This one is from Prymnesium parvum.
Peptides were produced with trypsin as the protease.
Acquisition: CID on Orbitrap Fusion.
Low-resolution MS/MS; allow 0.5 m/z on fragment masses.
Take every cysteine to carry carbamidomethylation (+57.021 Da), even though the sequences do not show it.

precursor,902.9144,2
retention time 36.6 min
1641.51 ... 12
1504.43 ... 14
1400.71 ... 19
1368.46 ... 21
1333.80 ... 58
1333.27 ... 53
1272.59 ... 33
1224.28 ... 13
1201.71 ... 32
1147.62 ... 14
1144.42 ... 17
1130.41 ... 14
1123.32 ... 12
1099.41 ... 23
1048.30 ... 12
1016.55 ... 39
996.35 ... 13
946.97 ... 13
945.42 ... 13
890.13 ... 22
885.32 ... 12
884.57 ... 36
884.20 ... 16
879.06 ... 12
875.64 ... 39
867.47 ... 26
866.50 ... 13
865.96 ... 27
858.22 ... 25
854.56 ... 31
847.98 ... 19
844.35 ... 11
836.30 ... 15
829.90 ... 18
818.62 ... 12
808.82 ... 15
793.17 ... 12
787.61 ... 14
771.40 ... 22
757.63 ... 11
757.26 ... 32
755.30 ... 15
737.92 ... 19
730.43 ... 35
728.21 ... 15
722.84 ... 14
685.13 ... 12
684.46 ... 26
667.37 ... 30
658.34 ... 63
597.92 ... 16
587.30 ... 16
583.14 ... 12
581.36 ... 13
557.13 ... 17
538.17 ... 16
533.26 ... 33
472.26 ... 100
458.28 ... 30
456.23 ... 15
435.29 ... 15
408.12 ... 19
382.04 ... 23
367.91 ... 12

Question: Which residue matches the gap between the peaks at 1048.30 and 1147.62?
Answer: The spacing of 99.32 matches valine (V), whose residue mass is 99.07.

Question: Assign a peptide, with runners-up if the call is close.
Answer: TTDSQAGQASTVADPEAR [confident]

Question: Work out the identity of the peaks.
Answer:
m/z 472.26: y4
m/z 533.26: b5
m/z 587.30: y5 or b6-NH3
m/z 658.34: y6
m/z 757.26: y7
m/z 771.40: b8-H2O
m/z 858.22: y8
m/z 945.42: y9
m/z 1016.55: y10
m/z 1048.30: b11
m/z 1130.41: b12-NH3
m/z 1144.42: y11
m/z 1147.62: b12
m/z 1201.71: y12
m/z 1272.59: y13
m/z 1333.80: b14
m/z 1400.71: y14

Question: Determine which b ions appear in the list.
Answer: b5, b11, b12 and b14.